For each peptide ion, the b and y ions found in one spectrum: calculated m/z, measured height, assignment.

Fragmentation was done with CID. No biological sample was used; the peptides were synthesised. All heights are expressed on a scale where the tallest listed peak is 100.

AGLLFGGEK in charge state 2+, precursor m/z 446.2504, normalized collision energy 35
537.267:100 y5
650.351:70 y6
382.221:40 y7++
242.150:36 b3
355.234:34 b4
390.198:27 y4
502.302:16 b5
763.435:12 y7
820.456:6 y8
745.388:5 b8
410.732:4 y8++
333.177:3 y3
559.324:2 b6
147.113:1 y1
129.066:1 b2
276.155:1 y2
325.679:1 y6++
616.345:1 b7

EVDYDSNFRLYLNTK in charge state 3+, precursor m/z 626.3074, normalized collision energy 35
685.857:100 y11++
824.902:41 y13++
767.388:27 y12++
620.286:15 b10++
865.905:12 b14++
751.435:11 y6
563.744:11 b9++
507.209:9 b4
475.287:8 y4
527.806:8 y8++
454.272:7 y7++
638.351:7 y5
584.827:6 y9++
874.436:4 y14++
758.359:3 b12++
815.381:3 b13++
709.268:3 b6
229.118:2 b2
344.145:2 b3
701.817:2 b11++
376.221:2 y6++
248.160:2 y2
362.203:2 y3
823.310:1 b7
319.679:1 y5++
907.536:1 y7
238.147:1 y4++
1126.480:1 b9
970.379:1 b8
1054.604:1 y8
1239.564:1 b10
1533.770:1 y12

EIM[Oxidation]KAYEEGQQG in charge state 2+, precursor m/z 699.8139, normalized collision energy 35
662.298:100 b11++
647.263:82 y6
881.364:63 y8
881.407:63 b7
518.221:58 y5
518.264:58 b4
752.365:51 b6
1010.450:48 b8
1195.530:36 b10
810.326:35 y7
389.178:31 y4
589.301:26 b5
578.751:23 y10++
1009.458:12 y9
204.098:9 y2
390.169:9 b3
598.269:8 b10++
1067.471:6 b9
1156.494:4 y10
332.156:4 y3
243.134:1 b2
534.239:1 b9++

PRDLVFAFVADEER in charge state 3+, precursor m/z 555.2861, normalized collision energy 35
523.295:100 b9++
619.268:73 y5
473.761:35 b8++
548.231:23 y4
718.337:21 y6
433.204:16 y3
433.206:16 y7++
946.515:13 b8
799.446:13 b7
400.227:12 b7++
865.405:8 y7
359.672:8 y6++
680.848:8 b12++
745.370:7 b13++
616.327:6 b11++
581.341:5 b5
728.409:4 b6
304.162:4 y2
542.259:4 y9++
468.725:3 y8++
364.708:2 b6++
936.442:1 y8
175.119:1 y1
310.138:1 y5++
482.272:1 b4
1045.583:1 b9
558.814:1 b10++
254.161:1 b2
291.174:1 b5++
1083.510:1 y9
185.098:1 b3++
705.849:1 y12++
369.188:1 b3
591.793:1 y10++
648.335:1 y11++
1231.647:1 b11
217.106:1 y3++
783.899:1 y13++

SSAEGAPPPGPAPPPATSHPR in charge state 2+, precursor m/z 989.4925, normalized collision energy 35
738.391:100 y15++
959.506:16 y9
1475.775:6 y15
689.865:5 y14++
641.339:5 y13++
1019.479:4 b12
1378.723:4 y14
1281.670:4 y13
1127.596:3 y11
802.421:2 y17++
862.453:2 y8
773.910:1 y16++
1706.813:1 b19
851.389:1 b10
1184.617:1 y12
902.437:1 b20++
902.460:1 y19++
866.942:1 y18++
597.310:1 y5
765.400:1 y7
496.263:1 y4
600.262:1 b7
697.315:1 b8
1116.532:1 b13
564.301:1 y11++
1381.675:1 b16
409.231:1 y3
503.210:1 b6
1030.543:1 y10
948.442:1 b11
1482.722:1 b17
794.368:1 b9
1569.754:1 b18
432.173:1 b5
668.347:1 y6
1213.585:1 b14
853.910:1 b19++
1310.638:1 b15
1803.866:1 b20
1803.914:1 y19
592.812:1 y12++
1546.812:1 y16
1603.834:1 y17
375.151:1 b4

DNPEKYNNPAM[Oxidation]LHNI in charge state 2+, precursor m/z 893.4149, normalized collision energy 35
861.374:100 b7
835.901:72 y14++
778.880:42 y13++
811.413:39 y7
770.846:35 b13++
827.868:35 b14++
1202.562:24 y10
747.331:22 b6
975.417:19 b8
1039.499:15 y9
925.456:11 y8
383.204:7 y3
1403.626:7 b12
643.323:6 y5
665.832:6 y11++
496.288:5 y4
714.360:5 y6
730.354:5 y12++
1330.657:5 y11
1290.542:4 b11
456.173:4 b4
1143.506:3 b10
1072.469:3 b9
584.267:2 b5
702.317:1 b12++
1540.685:1 b13
645.775:1 b11++
1459.700:1 y12
1556.753:1 y13
520.253:1 y9++
572.257:1 b10++
536.738:1 b9++
327.130:1 b3
406.210:1 y7++
431.190:1 b7++
488.212:1 b8++
1654.728:1 b14

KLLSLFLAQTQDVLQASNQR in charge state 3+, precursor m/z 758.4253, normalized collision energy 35
885.512:100 b16++
504.252:88 y4
703.348:79 y6
929.028:77 b17++
575.290:73 y5
417.220:64 y3
816.432:56 y7
729.422:56 b13++
729.868:56 y13++
849.993:55 b15++
986.049:47 b18++
785.964:37 b14++
786.410:37 y14++
886.576:32 b8
815.539:28 b7
702.455:22 b6
694.350:18 y12++
1050.078:15 b19++
1014.635:15 b9
303.178:13 y2
1030.528:12 y9
915.501:12 y8
630.321:11 y11++
558.345:10 b10++
555.386:9 b5
679.888:9 b12++
408.720:9 y7++
916.487:8 y16++
1570.920:7 b14
1073.087:7 y19++
1457.836:7 b13
352.178:6 y6++
960.003:6 y17++
622.374:6 b11++
355.270:5 b3
1158.586:5 y10
1016.545:5 y18++
442.302:5 b4
1259.634:4 y11
1458.729:4 y13
1243.741:3 b11
507.821:3 b9++
515.767:3 y9++
1115.682:3 b10
579.797:2 y10++
1571.814:2 y14
1358.768:2 b12
242.186:1 b2
458.254:1 y8++
278.197:1 b5++
1770.016:1 b16
1857.048:1 b17

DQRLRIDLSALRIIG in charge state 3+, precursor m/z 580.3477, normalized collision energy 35
449.249:100 b7++
391.735:82 b6++
842.546:67 y8
571.393:40 y5
535.832:34 y10++
549.307:22 b9++
729.462:19 y7
670.425:12 y12++
513.278:9 b4
642.430:8 y6
782.463:7 b6
479.290:6 y9++
335.193:5 b5++
641.367:5 b11++
775.960:5 b13++
400.194:5 b3
458.309:4 y4
957.573:4 y9
584.825:3 b10++
244.093:2 b2
719.418:2 b12++
748.475:2 y13++
189.123:2 y2
1070.657:2 y10
897.490:2 b7
832.502:2 b14++
302.207:1 y3
669.379:1 b5
286.200:1 y5++
365.235:1 y7++
812.504:1 y14++
257.143:1 b4++
1281.727:1 b11
1226.758:1 y11
1010.574:1 b8
1168.643:1 b10